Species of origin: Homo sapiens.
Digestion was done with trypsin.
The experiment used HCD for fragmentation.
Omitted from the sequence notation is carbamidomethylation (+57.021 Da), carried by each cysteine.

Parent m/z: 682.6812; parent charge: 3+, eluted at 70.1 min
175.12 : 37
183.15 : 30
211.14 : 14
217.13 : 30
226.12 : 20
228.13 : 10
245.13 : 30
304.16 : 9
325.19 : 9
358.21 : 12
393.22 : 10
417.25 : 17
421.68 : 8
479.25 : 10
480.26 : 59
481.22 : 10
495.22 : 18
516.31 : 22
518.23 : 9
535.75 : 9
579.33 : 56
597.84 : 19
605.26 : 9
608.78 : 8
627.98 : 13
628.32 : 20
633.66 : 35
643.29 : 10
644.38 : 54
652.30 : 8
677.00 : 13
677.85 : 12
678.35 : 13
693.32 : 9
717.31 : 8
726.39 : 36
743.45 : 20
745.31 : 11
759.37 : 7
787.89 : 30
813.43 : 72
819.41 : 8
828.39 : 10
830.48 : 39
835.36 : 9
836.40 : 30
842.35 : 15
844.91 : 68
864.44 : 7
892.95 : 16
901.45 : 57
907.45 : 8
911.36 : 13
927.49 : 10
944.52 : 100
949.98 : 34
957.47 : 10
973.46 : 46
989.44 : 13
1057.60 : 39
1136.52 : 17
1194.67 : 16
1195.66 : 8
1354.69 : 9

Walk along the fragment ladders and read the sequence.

The precursor ion at m/z 682.6812 carries charge 3+, so its neutral mass is 2045.022 Da.

y series from the C-terminal end, starting value H2O + H+ (19.018):
y1 175.12: +156.10 = R
y2 304.16: +129.04 = E
y3 417.25: +113.09 = L/I
y4 516.31: +99.06 = V
y5 644.38: +128.07 = Q
y6 743.45: +99.07 = V
y7 830.48: +87.03 = S
y8 944.52: +114.04 = N
y9 1057.60: +113.08 = L/I
y10 1194.67: +137.07 = H
y11 1354.69: +160.02 = C(+57.02)
Difference between MH+ and the last y ion: 691.34 = an unassigned stretch

The b-ion series, read from the N-terminus, with a start of 1.007 (one proton):
b2 245.13: +244.12 = perhaps F + P, or L/I + M (order unknown)
b3 358.21: +113.08 = L/I
b 989.44: +631.23 = an unassigned stretch

Given the precursor mass, the b ion at 358.21 and the y ion at 1354.69 break bonds that are 334.14 apart: an unassigned stretch

That gives (244.12 Da)L(334.14 Da)CHLNSVQVLER; these steps do not settle the rest. L is written for L/I.

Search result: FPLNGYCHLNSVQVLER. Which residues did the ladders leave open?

244.12 = FP (calculated 244.121)
334.14 = NGY (calculated 334.128)
Total: 2045.015 Da calculated, 2045.022 Da from the precursor.

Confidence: 99%
Fragment annotation: 175.12 is y1, 183.15 is int(PL-28), 211.14 is int(PL), 217.13 is a2, 228.13 is int(LN), 245.13 is b2, 304.16 is y2, 325.19 is int(PLN), 358.21 is b3, 417.25 is y3, 495.22 is b8(2+), 516.31 is y4, 597.84 is y10(2+), 608.78 is b10(2+), 633.66 is y16(3+), 643.29 is b11-18(2+), 644.38 is y5, 652.30 is b11(2+), 677.00 is prec-17(3+), 677.85 is y11(2+), 678.35 is y11(2+) iso1, 693.32 is b12-17(2+), 743.45 is y6, 759.37 is y12(2+), 787.89 is y13(2+), 830.48 is y7, 836.40 is y14-17(2+), 844.91 is y14(2+), 892.95 is y15-17(2+), 901.45 is y15(2+), 927.49 is y8-17, 944.52 is y8, 949.98 is y16(2+), 989.44 is b8, 1057.60 is y9, 1194.67 is y10, 1354.69 is y11
Likely also present: EDKYSCQYCSFVSAFR (3+, m/z 682.96): 393.22 is y3, 480.26 is y4, 579.33 is y5, 726.39 is y6, 813.43 is y7, 911.36 is b7, 973.46 is y8, 1136.52 is y9